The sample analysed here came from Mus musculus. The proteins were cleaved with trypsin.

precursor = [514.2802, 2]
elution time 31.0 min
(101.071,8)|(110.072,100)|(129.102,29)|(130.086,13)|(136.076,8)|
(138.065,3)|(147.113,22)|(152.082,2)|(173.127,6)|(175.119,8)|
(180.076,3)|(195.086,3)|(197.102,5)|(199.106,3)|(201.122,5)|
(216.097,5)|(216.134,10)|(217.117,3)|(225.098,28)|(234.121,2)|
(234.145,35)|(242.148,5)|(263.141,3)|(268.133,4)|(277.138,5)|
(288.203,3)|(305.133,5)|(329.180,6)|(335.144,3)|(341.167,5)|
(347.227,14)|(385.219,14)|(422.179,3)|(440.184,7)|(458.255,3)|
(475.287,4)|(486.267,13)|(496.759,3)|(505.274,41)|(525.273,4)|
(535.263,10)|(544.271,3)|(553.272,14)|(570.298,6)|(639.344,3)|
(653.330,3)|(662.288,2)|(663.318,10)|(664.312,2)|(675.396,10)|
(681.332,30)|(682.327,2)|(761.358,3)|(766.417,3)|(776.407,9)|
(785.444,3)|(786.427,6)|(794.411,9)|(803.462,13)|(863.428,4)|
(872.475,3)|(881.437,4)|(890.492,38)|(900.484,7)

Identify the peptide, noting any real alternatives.
HSQSLQLSK
Certainty: confident
Close rivals: none

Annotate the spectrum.
110.072: immonium H
505.274: prec-H2O(2+)
890.492: y8
234.145: y2
681.332: b6
129.102: y1-H2O
225.098: b2
147.113: y1
553.272: b5
347.227: y3
130.086: y1-NH3
803.462: y7
216.134: y2-H2O
663.318: b6-H2O
535.263: b5-H2O
675.396: y6
794.411: b7
776.407: b7-H2O
101.071: immonium Q
440.184: b4
329.180: int(QSL)
173.127: int(SL-CO)
786.427: y7-NH3
197.102: a2
341.167: b6(2+)
277.138: b5(2+)
242.148: int(LQ)
216.097: int(SQ)
201.122: int(SL)
475.287: y4
863.428: b8-H2O
268.133: b5-H2O(2+)
881.437: b8
422.179: b4-H2O
766.417: a7
458.255: y4-NH3
785.444: y7-H2O
335.144: b3-H2O
872.475: y8-H2O
217.117: y2-NH3
653.330: a6
664.312: b6-NH3

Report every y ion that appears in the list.
y1, y2, y3, y4, y6, y7 and y8.

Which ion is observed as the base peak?
That peak, m/z 110.072, is immonium H: the immonium ion of histidine.